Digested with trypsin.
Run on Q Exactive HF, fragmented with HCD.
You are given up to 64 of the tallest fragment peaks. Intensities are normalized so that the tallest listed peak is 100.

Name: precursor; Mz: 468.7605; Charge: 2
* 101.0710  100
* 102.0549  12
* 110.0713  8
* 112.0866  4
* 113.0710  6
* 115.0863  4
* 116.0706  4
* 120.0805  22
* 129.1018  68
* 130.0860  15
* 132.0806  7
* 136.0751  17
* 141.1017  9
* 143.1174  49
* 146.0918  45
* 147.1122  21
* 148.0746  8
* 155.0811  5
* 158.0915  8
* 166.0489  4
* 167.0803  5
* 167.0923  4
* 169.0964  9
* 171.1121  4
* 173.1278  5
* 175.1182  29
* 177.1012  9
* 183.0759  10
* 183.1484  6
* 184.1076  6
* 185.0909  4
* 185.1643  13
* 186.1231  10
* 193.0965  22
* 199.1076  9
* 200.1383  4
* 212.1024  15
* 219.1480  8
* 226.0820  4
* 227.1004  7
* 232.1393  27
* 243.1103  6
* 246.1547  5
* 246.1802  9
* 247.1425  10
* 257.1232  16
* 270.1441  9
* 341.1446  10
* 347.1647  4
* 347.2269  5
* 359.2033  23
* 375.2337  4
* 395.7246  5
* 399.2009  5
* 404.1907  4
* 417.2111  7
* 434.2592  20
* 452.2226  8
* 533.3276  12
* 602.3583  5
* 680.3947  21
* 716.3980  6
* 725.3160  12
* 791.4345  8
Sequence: (+57.02)-AQFVSTVK, likely, 75%
Observed mass: 935.506 Da
Ions assigned:
* 101.0710 = a1
* 120.0805 = imm F
* 129.1018 = y1-H2O
* 130.0860 = y1-NH3
* 147.1122 = y1
* 246.1802 = y2
* 257.1232 = b2
* 347.2269 = y3
* 395.7246 = y7-H2O 2+
* 404.1907 = b3
* 434.2592 = y4
* 533.3276 = y5
* 680.3947 = y6